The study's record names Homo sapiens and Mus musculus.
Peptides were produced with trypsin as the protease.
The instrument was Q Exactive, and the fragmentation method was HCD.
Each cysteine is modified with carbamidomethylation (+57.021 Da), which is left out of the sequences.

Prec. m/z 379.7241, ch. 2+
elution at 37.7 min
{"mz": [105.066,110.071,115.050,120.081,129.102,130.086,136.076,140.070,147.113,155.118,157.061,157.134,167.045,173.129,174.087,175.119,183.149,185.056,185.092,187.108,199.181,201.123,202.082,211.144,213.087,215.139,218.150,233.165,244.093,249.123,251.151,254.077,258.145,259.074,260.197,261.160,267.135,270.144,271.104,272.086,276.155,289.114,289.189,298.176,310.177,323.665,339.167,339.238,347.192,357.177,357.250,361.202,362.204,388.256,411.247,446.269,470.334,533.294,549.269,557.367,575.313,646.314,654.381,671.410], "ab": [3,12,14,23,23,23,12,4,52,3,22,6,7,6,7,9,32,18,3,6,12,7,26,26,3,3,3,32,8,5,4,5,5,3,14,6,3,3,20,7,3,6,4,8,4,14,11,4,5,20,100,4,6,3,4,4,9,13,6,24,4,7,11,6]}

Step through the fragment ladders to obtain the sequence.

The precursor's neutral mass is 757.434 Da, given m/z 379.7241 and charge 2+.

Take water plus a proton (19.018) as the start and read the y series from the C-terminus:
y1 147.113: +128.095 = K
y2 260.197: +113.084 = L/I
y3 357.250: +97.053 = P
y4 470.334: +113.084 = L/I
y5 557.367: +87.033 = S
y6 671.410: +114.043 = N
Last y ion to whole peptide (MH+): 87.03 = S

Starting from a proton (1.007), the b series reads from the N-terminus:
b2 202.082: +201.075 = maybe N + S; order not shown
b3 289.114: +87.032 = S

The spectrum is assigned to SNSLPIK, calculated mass 757.433 Da. The steps do not tell L from I, so the letters chosen there are not shown by the ladders.

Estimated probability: 0.99
Explained peaks:
147.113,y1
260.197,y2
357.250,y3
470.334,y4
557.367,y5
671.410,y6
202.082,b2
289.114,b3
129.102,y1-H2O
130.086,y1-NH3
339.238,y3-H2O
654.381,y6-NH3
185.056,b2-NH3
271.104,b3-H2O
272.086,b3-NH3
174.087,a2
173.129,internal SL-CO
183.149,internal LP-CO
201.123,internal SL
211.144,internal LP
298.176,internal SLP